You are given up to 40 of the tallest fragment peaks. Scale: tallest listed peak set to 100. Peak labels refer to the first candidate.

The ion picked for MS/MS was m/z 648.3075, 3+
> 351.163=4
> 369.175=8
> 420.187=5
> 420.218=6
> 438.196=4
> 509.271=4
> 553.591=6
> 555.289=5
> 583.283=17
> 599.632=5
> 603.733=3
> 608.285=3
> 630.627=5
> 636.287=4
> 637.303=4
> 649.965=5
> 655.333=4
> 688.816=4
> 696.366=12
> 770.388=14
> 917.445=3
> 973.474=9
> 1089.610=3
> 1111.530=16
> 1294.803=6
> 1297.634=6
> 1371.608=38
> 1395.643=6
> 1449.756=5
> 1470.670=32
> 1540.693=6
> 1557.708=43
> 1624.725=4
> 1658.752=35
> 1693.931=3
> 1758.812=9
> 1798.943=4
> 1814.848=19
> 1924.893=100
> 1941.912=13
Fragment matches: 420.218 -> y4, 583.283 -> y5 +Y, 696.366 -> y6 +L, 973.474 -> y9 +GGY, 1371.608 -> y12 +TC[Carbamidomethyl]H, 1470.670 -> y13 +V, 1557.708 -> y14 +S, 1658.752 -> y15 +T, 553.591 -> y15+++, 1814.848 -> y17 +GV, 1540.693 -> y14-NH3, 369.175 -> b4-NH3, 655.333 -> b7-H2O
Peptide call: QGVTSVTC[Carbamidomethyl]HGGYLYSTGR
Estimated confidence: high
Other possibilities: n/a
Mods: carbamidomethylation on C8
Molecular formula: C82H127N25O28S
Mass error: +0.2 ppm
Bond coverage: 9 of 17
From protein: tRNA (34-2'-O)-methyltransferase regulator WDR6 (Wdr6, Q99ME2)
Location: 570-587
Taxon: Mus musculus

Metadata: The sample under study is from Mus musculus. Sample conditions: treatment: proximity-dependent biotinylation of Lima1 interactors; extract: anti-biotin antibody enrichment of biotinylated peptides. The proteins had been digested by trypsin. The experiment used timsTOF Pro as its mass spectrometer. These are deconvoluted peaks, so an ion of higher charge, the precursor included, can appear at its 1+ m/z.